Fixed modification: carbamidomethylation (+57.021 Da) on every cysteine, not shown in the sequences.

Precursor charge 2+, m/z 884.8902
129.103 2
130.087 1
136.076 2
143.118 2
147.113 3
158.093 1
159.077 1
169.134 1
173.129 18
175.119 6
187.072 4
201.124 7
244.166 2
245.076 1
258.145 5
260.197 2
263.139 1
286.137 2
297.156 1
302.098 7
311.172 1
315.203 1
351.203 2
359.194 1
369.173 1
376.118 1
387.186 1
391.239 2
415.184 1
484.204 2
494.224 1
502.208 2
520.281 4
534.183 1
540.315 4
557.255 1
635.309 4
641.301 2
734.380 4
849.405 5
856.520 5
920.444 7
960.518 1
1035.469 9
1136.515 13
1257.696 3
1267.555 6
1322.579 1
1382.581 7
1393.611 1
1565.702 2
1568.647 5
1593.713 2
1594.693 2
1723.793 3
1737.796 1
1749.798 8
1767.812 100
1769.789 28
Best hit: SLGEDMTDADVDEMIK
Confidence in the match: confident, 99%
Modified residues: none
Theoretical neutral mass: 1767.7543 Da
Precursor mass error: +6.5 ppm
Intensity explained: 38%
Source protein: Calmodulin (SMACR_07478, A0A8S8ZKJ6)
Protein positions: 115-130
Measured neutral mass: 1767.766 Da
Order taken from the database: S1-L2
What each peak is:
129.103 2 y(1)-H2O
130.087 1 y(1)-NH3
136.076 2 ?
143.118 2 ?
147.113 3 y(1)
158.093 1 ?
159.077 1 ?
169.134 1 ?
173.129 18 a(2)
175.119 6 ?
187.072 4 ?
201.124 7 b(2)
244.166 2 ?
245.076 1 ?
258.145 5 b(3)
260.197 2 y(2)
263.139 1 ?
286.137 2 ?
297.156 1 ?
302.098 7 internal GED
311.172 1 ?
315.203 1 ?
351.203 2 ?
359.194 1 a(4)
369.173 1 b(4)-H2O
376.118 1 internal EDM
387.186 1 b(4)
391.239 2 y(3)
415.184 1 internal LGED
484.204 2 b(5)-H2O
494.224 1 ?
502.208 2 ?
520.281 4 y(4)
534.183 1 ?
540.315 4 ?
557.255 1 ?
635.309 4 y(5)
641.301 2 ?
734.380 4 y(6)
849.405 5 y(7)
856.520 5 ?
920.444 7 y(8)
960.518 1 ?
1035.469 9 y(9)
1136.515 13 y(10)
1257.696 3 ?
1267.555 6 y(11)
1322.579 1 ?
1382.581 7 y(12)
1393.611 1 ?
1565.702 2 ?
1568.647 5 y(14)
1593.713 2 ?
1594.693 2 ?
1723.793 3 ?
1737.796 1 ?
1749.798 8 ?
1767.812 100 ?
1769.789 28 ?

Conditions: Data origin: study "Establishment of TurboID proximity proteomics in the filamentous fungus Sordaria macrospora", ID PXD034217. The origin of the sample is Sordaria macrospora. Sample details: material: mycelium; medium: Sordaria Westergaard's medium with 50 nM biotin and 40 mg/L arginine; time: 4 days growth; treatment: biotin boost 10 µM, 30 min; extract: biotin affinity purification (Strep-Tactin). The proteins underwent trypsin digestion. Instrument: Q Exactive HF. Fragment peaks have been charge-reduced to 1+ wherever their charge could be determined.